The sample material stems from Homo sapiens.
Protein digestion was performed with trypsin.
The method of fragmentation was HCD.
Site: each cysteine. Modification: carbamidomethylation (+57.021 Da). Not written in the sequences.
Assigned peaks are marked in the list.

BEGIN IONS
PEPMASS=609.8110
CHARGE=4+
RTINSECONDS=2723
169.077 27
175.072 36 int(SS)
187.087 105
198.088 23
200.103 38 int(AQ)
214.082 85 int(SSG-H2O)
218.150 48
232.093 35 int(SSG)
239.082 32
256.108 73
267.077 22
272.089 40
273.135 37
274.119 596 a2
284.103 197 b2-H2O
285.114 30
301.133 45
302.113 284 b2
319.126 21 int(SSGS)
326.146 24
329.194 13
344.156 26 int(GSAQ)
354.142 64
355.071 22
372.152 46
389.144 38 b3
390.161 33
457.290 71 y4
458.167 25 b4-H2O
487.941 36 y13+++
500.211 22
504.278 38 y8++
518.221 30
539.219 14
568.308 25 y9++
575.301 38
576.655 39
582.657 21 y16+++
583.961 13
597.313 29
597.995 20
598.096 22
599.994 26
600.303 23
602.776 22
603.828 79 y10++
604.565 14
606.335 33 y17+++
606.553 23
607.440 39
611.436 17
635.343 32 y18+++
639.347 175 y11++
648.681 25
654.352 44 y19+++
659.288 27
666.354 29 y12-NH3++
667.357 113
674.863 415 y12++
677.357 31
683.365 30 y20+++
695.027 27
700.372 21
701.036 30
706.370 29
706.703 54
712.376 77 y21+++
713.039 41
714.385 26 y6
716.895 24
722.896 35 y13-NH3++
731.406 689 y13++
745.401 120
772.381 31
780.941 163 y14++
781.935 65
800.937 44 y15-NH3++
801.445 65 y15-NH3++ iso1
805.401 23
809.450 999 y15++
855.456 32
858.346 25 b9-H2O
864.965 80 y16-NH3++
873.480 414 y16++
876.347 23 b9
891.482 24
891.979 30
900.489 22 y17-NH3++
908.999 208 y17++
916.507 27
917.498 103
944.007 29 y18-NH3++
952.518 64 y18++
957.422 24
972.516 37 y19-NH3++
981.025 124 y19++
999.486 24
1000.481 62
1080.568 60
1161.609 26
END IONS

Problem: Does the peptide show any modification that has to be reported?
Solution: None to report.

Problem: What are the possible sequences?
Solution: DWSSGSAQGVIAAAQHRQEGPRK (confidence 99%)

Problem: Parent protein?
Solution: Transcription factor 20 (TCF20, Q9UGU0), residues 1099 to 1121.

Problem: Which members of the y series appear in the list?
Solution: y4, y6, y8, y9, y10, y11, y12, y13, y14, y15, y16, y17, y18, y19, y20 and y21.

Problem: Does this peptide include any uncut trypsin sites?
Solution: Yes: after R17 and R22 (2 in all).